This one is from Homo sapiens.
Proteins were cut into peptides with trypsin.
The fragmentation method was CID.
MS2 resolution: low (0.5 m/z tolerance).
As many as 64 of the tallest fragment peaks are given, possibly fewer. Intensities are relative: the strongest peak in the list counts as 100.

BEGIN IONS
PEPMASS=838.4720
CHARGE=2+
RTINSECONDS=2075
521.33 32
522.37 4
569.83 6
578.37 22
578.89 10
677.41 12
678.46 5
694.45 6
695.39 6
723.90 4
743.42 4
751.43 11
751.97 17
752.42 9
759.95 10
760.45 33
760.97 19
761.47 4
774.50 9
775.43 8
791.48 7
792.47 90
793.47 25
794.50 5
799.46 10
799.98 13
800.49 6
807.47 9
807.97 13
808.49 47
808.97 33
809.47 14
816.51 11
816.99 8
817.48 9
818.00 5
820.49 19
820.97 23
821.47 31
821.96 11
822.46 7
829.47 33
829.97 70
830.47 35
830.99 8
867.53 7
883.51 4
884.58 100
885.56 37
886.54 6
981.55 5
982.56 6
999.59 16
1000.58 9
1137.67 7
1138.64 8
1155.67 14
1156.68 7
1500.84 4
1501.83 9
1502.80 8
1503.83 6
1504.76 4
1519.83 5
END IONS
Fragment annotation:
884.58 y4
999.59 y5
1155.67 y6
578.37 y6²⁺
521.33 b2
677.41 b3
792.47 b4
694.45 b6²⁺
1501.83 b7
751.43 b7²⁺
867.53 y4-NH3
981.55 y5-H2O
982.56 y5-NH3
1137.67 y6-H2O
1138.64 y6-NH3
774.50 b4-H2O
829.47 parent-H2O²⁺
522.37 b2 isotope
678.46 b3 isotope
793.47 b4 isotope
885.56 y4 isotope
1000.58 y5 isotope
1156.68 y6 isotope
1502.80 b7 isotope
Sequence: [+304.2071]-TDRDK[+304.2071]YNR (0.98)
Modified residues: a TMTpro tag on the N-terminus and a TMTpro tag on K5
Molecular formula: C59[13C]14H120N18[15N]4O22
Calculated monoisotopic mass: 1674.9299 Da
Mass error: -0.2 ppm
Protein: Ubiquitin-conjugating enzyme E2 D3 (UBE2D3, P61077)
Location: 129-136
Taxon: Homo sapiens
Order not shown by the fragments: T1-D2, K5-Y6